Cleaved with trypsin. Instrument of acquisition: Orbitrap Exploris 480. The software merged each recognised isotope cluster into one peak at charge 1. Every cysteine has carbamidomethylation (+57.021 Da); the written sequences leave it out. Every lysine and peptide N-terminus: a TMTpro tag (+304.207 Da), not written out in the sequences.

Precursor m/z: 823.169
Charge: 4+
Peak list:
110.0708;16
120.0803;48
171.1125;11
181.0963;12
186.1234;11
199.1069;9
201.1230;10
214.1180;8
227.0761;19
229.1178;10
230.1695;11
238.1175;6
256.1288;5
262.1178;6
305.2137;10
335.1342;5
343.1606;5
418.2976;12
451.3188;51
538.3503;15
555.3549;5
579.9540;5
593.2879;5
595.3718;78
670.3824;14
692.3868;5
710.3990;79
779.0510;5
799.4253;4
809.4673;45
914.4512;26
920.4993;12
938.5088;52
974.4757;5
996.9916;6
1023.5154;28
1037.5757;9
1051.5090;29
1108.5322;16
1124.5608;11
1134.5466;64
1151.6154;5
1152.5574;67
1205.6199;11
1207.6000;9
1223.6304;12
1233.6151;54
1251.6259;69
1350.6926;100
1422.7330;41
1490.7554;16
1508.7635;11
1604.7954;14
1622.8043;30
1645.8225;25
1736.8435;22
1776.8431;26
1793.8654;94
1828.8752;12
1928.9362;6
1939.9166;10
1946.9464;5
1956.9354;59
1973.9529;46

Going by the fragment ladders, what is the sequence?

The precursor appears at m/z 823.169 with charge 4+; its neutral mass is 3288.647 Da.

The y ions, taken from the C-terminus, build up from water plus a proton (19.018):
y1 451.3188: +432.3010 = K(+304.21)
y2 538.3503: +87.0315 = S
y3 595.3718: +57.0215 = G
y4 710.3990: +115.0272 = D
y5 809.4673: +99.0683 = V
y6 938.5088: +129.0415 = E
y7 1037.5757: +99.0669 = V
y8 1151.6154: +114.0397 = N
From the final y ion to the full peptide (MH+): 2138.04 = residues left unassigned

b series, read from the N-terminus, starting from a proton (1.007):
b1 418.2976: +417.2903 = L/I with the terminal +304.21
b2 555.3549: +137.0573 = H
b3 670.3824: +115.0275 = D
b4 799.4253: +129.0429 = E
b5 914.4512: +115.0259 = D
b6 1051.5090: +137.0578 = H
b7 1152.5574: +101.0484 = T
b8 1251.6259: +99.0685 = V
b9 1350.6926: +99.0667 = V
b11 1508.7635: +158.0709 = perhaps A + S, or G + T (order unknown)
b12 1622.8043: +114.0408 = N
b13 1736.8435: +114.0392 = N
b14 1793.8654: +57.0219 = G

b 1793.8654 plus y 1151.6154 differs from the neutral mass plus two protons by 345.18 = residues left unassigned

So far the sequence reads LHDEDHTVV[gap 158.0709]NNG[gap 345.18]NVEVDGSK, with masses in place of the unread parts. Leu and Ile weigh the same, so both are written L.

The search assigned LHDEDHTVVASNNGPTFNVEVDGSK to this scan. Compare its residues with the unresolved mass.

158.0709: AS, 158.069 by calculation
345.18: PTF, 345.169 by calculation
Total: 3288.651 Da calculated, 3288.647 Da from the precursor.

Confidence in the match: 0.99
Matched peaks: 110.0708 is imm H | 120.0803 is imm F | 171.1125 is int VA | 181.0963 is int PT-H2O | 186.1234 is int NV-CO | 199.1069 is int PT | 201.1230 is int TV | 214.1180 is int NV | 229.1178 is int VE | 238.1175 is int GPT-H2O | 256.1288 is int GPT | 262.1178 is int FN | 305.2137 is intact tag | 343.1606 is int NVE | 418.2976 is b1 | 451.3188 is y1 | 538.3503 is y2 | 555.3549 is b2 | 595.3718 is y3 | 670.3824 is b3 | 692.3868 is y4-H2O | 710.3990 is y4 | 799.4253 is b4 | 809.4673 is y5 | 914.4512 is b5 | 920.4993 is y6-H2O | 938.5088 is y6 | 1023.5154 is a6 | 1037.5757 is y7 | 1051.5090 is b6 | 1124.5608 is a7 | 1134.5466 is b7-H2O | 1151.6154 is y8 | 1152.5574 is b7 | 1223.6304 is a8 | 1233.6151 is b8-H2O | 1251.6259 is b8 | 1350.6926 is b9 | 1490.7554 is b11-H2O | 1508.7635 is b11 | 1604.7954 is b12-H2O | 1622.8043 is b12 | 1736.8435 is b13 | 1776.8431 is b14-NH3 | 1793.8654 is b14 | 1973.9529 is b16-H2O